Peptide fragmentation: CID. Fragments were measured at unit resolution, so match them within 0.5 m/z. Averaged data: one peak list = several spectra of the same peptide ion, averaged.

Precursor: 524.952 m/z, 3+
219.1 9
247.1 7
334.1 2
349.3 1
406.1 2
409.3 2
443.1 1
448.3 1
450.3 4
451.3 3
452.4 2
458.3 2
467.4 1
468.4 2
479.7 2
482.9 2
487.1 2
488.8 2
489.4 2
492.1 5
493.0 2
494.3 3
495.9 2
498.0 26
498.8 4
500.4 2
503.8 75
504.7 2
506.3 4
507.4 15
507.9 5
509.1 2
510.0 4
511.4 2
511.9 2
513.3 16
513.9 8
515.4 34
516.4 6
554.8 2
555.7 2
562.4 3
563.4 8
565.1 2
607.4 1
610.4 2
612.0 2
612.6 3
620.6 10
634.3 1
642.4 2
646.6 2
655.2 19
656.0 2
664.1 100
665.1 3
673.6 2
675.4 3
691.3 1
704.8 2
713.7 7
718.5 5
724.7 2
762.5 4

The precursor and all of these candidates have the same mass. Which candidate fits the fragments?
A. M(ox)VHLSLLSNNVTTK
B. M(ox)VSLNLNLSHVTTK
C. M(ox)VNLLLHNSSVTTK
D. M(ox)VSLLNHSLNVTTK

D
Ion types: b and y; matched: 10 for A, 11 for B, 7 for C and 16 for D.

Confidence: 0.99
What each peak is:
219.1 a2
247.1 b2
506.3 b9²⁺
507.4 y9²⁺
562.4 y5
620.6 y11²⁺
655.2 y12-H2O²⁺ or b12-NH3²⁺
664.1 y12²⁺
675.4 y6
762.5 y7